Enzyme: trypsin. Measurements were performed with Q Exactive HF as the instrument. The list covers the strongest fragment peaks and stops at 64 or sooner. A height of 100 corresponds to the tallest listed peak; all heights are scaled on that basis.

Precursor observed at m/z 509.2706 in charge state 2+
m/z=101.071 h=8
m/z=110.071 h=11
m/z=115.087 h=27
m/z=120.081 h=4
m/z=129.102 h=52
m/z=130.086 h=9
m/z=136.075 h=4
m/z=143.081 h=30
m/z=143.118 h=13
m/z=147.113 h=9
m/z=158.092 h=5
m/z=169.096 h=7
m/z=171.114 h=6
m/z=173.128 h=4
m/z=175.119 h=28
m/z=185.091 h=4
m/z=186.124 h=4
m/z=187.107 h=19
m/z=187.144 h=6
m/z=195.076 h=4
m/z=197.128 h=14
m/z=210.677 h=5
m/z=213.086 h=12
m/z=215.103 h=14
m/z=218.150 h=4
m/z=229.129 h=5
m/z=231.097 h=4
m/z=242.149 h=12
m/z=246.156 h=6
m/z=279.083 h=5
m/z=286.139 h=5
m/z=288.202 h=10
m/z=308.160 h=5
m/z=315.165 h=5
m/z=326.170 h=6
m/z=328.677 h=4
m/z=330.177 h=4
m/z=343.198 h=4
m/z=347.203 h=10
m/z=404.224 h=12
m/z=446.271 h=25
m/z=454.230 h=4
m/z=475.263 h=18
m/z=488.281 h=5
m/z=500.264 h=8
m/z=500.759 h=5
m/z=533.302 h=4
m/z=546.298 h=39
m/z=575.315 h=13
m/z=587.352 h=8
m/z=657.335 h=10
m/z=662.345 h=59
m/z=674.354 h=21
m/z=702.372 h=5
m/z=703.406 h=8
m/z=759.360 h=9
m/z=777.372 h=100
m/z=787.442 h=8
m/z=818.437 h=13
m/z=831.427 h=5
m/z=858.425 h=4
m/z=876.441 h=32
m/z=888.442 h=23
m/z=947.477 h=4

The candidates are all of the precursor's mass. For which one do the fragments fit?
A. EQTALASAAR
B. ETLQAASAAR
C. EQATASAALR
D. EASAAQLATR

ETLQAASAAR, listed as B. Matches among the b and y ions: 4 for A, 8 for B, 2 for C and 2 for D.

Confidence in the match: 0.99
Fragment matches: [(546.298, "y(6)"), (175.119, "y(1)"), (674.354, "y(7)"), (475.263, "y(5)"), (213.086, "b(2)-H2O"), (404.224, "y(4)"), (657.335, "y(7)-NH3"), (500.264, "precursor-H2O^2+"), (787.442, "y(8)"), (101.071, "imm(Q)"), (326.170, "b(3)-H2O"), (246.156, "y(2)"), (158.092, "y(1)-NH3"), (500.759, "precursor-NH3^2+"), (229.129, "y(2)-NH3"), (231.097, "b(2)"), (328.677, "y(7)-H2O^2+"), (454.230, "b(4)-H2O"), (343.198, "int TLQ")]